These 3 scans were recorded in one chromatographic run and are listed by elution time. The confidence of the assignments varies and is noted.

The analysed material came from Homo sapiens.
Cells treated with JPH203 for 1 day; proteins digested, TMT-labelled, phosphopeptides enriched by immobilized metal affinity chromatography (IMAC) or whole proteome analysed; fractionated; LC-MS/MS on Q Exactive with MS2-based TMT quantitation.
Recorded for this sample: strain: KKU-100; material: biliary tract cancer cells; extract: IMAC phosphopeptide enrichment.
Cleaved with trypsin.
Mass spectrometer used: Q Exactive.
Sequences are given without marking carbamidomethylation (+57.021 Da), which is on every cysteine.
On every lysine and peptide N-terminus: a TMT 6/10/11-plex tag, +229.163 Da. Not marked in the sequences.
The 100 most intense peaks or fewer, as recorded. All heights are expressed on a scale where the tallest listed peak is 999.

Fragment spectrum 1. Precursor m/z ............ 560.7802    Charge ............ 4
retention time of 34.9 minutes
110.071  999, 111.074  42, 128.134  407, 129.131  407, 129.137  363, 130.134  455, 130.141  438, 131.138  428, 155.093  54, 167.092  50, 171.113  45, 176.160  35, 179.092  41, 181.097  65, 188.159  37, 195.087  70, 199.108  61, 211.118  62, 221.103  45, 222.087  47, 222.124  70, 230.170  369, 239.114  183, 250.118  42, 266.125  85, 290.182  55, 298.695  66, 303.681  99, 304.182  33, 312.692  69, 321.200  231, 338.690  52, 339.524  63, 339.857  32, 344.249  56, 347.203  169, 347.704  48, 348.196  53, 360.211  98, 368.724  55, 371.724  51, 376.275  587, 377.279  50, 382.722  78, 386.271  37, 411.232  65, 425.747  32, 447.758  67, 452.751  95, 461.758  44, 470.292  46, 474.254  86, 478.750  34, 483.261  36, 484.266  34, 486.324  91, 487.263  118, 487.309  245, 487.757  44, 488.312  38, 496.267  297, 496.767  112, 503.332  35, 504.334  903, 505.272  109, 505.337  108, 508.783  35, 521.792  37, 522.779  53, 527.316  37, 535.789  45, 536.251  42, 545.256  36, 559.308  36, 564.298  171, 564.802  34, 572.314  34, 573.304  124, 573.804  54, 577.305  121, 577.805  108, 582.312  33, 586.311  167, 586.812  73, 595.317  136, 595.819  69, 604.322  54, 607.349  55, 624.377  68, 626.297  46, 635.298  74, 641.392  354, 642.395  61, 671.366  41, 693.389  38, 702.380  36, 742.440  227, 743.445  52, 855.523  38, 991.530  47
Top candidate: RTHS(+79.97)AGTS(+79.97)PTITHQK - 90% or RTHS(+79.97)AGT(+79.97)SPTITHQK - 5%
Matched intensity: 68%
Peak identities (top candidate): 110.071 is Imm-H | 504.334 is y_2 | 376.275 is y_1 | 130.134 is tag reporter | 130.141 is tag reporter | 131.138 is tag reporter | 128.134 is tag reporter | 129.131 is tag reporter | 230.170 is intact tag | 129.137 is tag reporter | 641.392 is y_3 | 487.309 is y_2-NH3 | 321.200 is y_3²⁺ | 742.440 is y_4 | 239.114 is internal TH | 347.203 is b_4-H3PO4²⁺ | 505.337 is y_2 13C | 486.324 is y_2-H2O | 266.125 is internal HQ | 382.722 is b_5-H3PO4²⁺ | 312.692 is b_3²⁺ | 624.377 is b_3 | 181.097 is internal PT-H2O | 411.232 is b_6-H3PO4²⁺ | 211.118 is internal TH-CO | 642.395 is y_3 13C | 199.108 is internal PT | 607.349 is b_3-NH3 | 743.445 is y_4 13C | 371.724 is y_4²⁺ | 377.279 is y_1 13C | 347.704 is b_4-H3PO4²⁺ 13C | 470.292 is b_2-NH3 | 171.113 is internal PT-CO | 221.103 is internal TH-H2O | 461.758 is b_7-H3PO4²⁺ | 111.074 is Imm-H 13C | 855.523 is y_5 | 488.312 is y_2-NH3 13C | 386.271 is b_1 | 527.316 is y_7²⁺ | 545.256 is b_8-H3PO4²⁺

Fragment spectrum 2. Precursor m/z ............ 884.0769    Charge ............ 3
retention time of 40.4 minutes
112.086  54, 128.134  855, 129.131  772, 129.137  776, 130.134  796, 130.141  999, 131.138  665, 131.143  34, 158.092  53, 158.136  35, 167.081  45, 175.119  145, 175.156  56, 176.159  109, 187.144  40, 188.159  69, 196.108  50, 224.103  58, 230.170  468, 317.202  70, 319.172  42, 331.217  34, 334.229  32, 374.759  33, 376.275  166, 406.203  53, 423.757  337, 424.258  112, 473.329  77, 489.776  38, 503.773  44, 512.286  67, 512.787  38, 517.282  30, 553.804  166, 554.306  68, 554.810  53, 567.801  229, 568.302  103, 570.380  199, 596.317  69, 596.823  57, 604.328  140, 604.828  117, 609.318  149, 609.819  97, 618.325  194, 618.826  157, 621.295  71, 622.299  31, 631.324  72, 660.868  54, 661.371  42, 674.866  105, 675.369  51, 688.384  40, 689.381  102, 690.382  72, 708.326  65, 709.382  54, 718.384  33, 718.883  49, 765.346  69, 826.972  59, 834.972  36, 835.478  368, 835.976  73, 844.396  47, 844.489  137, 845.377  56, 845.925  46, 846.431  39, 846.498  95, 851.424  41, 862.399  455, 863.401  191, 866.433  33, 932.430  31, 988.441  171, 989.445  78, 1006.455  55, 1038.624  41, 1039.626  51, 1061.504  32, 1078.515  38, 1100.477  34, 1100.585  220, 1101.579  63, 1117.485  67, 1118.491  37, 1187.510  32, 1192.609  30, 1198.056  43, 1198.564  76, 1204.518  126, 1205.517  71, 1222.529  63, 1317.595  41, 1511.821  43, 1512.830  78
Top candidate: SKGDCQTLSEGS(+79.97)PGSSQSGSR - 99%
Matched intensity: 70%
Peak identities: 130.141 is tag reporter | 128.134 is tag reporter | 130.134 is tag reporter | 129.137 is tag reporter | 129.131 is tag reporter | 131.138 is tag reporter | 230.170 is intact tag | 862.399 is y_9 | 423.757 is b_4²⁺ | 567.801 is b_6²⁺ | 618.325 is b_7²⁺ | 863.401 is y_9 13C | 988.441 is y_11-H3PO4 | 618.826 is b_7²⁺ 13C | 609.318 is b_7-H2O²⁺ | 175.119 is y_1 | 1204.518 is y_13-H3PO4 | 424.258 is b_4²⁺ 13C | 674.866 is b_8²⁺ | 568.302 is b_6²⁺ 13C | 609.819 is b_7-H2O²⁺ 13C | 989.445 is y_11-H3PO4 13C | 1205.517 is y_13-H3PO4 13C | 621.295 is y_6 | 317.202 is b_1 | 765.346 is y_8 | 1117.485 is y_12-H3PO4 | 708.326 is y_7 | 845.377 is y_9-NH3 | 1006.455 is b_15-H2O²⁺ | 112.086 is Imm-R-NH3 | 709.382 is b_9-H2O²⁺ | 406.203 is y_4 | 158.092 is y_1-NH3 | 675.369 is b_8²⁺ 13C | 718.883 is b_9²⁺ 13C | 844.396 is y_9-H2O | 845.925 is b_12-H3PO4²⁺ | 503.773 is b_5²⁺ | 319.172 is y_3 | 851.424 is parent-H3PO4³⁺ | 1317.595 is y_14-H3PO4 | 846.431 is b_12-H3PO4²⁺ 13C | 1118.491 is y_12-H3PO4 13C | 131.143 is tag reporter | 718.384 is b_9²⁺ | 622.299 is y_6 13C

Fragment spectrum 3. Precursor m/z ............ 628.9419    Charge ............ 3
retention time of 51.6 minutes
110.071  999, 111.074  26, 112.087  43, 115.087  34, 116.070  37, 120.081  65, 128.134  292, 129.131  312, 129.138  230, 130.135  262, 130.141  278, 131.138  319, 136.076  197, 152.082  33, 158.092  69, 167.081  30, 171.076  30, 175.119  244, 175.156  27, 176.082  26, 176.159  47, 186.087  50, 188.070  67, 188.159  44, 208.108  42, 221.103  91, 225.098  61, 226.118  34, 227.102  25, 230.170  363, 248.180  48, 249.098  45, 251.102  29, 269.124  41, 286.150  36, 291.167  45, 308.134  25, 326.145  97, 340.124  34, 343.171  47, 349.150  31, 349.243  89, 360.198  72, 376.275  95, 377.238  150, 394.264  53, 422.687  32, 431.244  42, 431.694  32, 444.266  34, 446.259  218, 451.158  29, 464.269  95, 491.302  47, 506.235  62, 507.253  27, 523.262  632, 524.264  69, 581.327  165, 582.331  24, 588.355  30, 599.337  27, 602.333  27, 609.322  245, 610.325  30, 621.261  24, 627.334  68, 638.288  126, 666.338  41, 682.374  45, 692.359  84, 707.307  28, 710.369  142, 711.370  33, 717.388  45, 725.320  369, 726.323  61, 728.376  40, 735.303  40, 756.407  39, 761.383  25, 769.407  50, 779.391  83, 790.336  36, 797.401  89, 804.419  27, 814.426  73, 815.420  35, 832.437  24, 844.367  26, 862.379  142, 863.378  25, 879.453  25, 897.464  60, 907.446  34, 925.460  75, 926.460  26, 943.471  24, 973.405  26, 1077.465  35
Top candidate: FSYT(+79.97)SQHSDYGQR - 55% or FSYTS(+79.97)QHSDYGQR - 40%
Peak identities (top candidate): 110.071 is Imm-H | 523.262 is y_4 | 725.320 is y_6 | 230.170 is intact tag | 131.138 is tag reporter | 129.131 is tag reporter | 128.134 is tag reporter | 130.141 is tag reporter | 130.135 is tag reporter | 609.322 is b_3-H2O | 175.119 is y_1 | 129.138 is tag reporter | 446.259 is b_2-H2O | 136.076 is Imm-Y | 377.238 is b_1 | 862.379 is y_7 | 710.369 is b_4-H3PO4 | 638.288 is y_5 | 464.269 is b_2 | 797.401 is b_5-H3PO4 | 349.243 is a_1 | 925.460 is b_6-H3PO4 | 360.198 is y_3 | 158.092 is y_1-NH3 | 524.264 is y_4 13C | 627.334 is b_3 | 120.081 is Imm-F | 506.235 is y_4-NH3 | 726.323 is y_6 13C | 225.098 is internal HS | 186.087 is internal GQ | 343.171 is y_3-NH3 | 112.087 is Imm-R-NH3 | 790.336 is b_4-H2O | 286.150 is y_2-NH3 | 1077.465 is y_9 | 340.124 is internal HSD | 711.370 is b_4-H3PO4 13C | 431.694 is y_7²⁺ | 422.687 is y_7-H2O²⁺ | 349.150 is internal YGQ | 610.325 is b_3-H2O 13C | 251.102 is internal SY | 707.307 is y_6-H2O | 599.337 is a_3 | 844.367 is y_7-H2O | 973.405 is y_8-NH3 | 926.460 is b_6-H3PO4 13C | 111.074 is Imm-H 13C | 863.378 is y_7 13C | 621.261 is y_5-NH3